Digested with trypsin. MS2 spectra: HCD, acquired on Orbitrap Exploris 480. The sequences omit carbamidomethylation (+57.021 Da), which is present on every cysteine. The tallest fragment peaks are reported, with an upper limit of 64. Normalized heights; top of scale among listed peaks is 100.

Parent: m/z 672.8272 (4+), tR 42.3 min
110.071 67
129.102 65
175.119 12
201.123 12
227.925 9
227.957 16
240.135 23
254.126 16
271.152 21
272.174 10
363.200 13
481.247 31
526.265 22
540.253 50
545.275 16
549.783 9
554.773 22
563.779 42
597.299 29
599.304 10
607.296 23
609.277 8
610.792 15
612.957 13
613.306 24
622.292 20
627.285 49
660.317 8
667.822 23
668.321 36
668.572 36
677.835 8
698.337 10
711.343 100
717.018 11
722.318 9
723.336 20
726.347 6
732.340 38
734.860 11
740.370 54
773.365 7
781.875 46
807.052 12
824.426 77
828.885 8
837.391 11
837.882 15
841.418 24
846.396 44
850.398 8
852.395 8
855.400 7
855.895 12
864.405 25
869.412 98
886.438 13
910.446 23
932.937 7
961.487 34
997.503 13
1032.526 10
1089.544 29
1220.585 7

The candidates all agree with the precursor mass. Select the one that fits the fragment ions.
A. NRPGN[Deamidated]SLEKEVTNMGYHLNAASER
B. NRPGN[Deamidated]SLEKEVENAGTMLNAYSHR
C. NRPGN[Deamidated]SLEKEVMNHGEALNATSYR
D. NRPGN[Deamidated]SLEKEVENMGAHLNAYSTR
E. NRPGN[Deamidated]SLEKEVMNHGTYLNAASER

Pick D, NRPGN[Deamidated]SLEKEVENMGAHLNAYSTR. b and y ions matched in the spectrum: 15 for A, 20 for B, 21 for C, 33 for D and 15 for E.

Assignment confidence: very likely
Fragment matches:
- 175.119: y1
- 363.200: y3
- 526.265: y4
- 597.299: y5
- 711.343: y6
- 824.426: y7
- 961.487: y8
- 481.247: y8(2+)
- 1032.526: y9
- 1089.544: y10
- 545.275: y10(2+)
- 1220.585: y11
- 610.792: y11(2+)
- 667.822: y12(2+)
- 732.340: y13(2+)
- 781.875: y14(2+)
- 846.396: y15(2+)
- 910.446: y16(2+)
- 607.296: y16(3+)
- 717.018: y19(3+)
- 271.152: b2
- 540.253: b5
- 627.285: b6
- 740.370: b7
- 869.412: b8
- 997.503: b9
- 563.779: b10(2+)
- 677.835: b12(2+)
- 734.860: b13(2+)
- 828.885: b15(2+)
- 864.405: b16(2+)
- 932.937: b17(2+)
- 622.292: b17(3+)
- 773.365: y14-17(2+)
- 837.391: y15-18(2+)
- 837.882: y15-17(2+)
- 254.126: b2-17
- 609.277: b6-18
- 723.336: b7-17
- 554.773: b10-18(2+)
- 726.347: b13-17(2+)
- 855.400: b16-18(2+)
- 855.895: b16-17(2+)
- 841.418: a8
- 668.321: p-18(4+)
- 668.572: p-17(4+)
- 201.123: int(SL)
- 110.071: imm(H)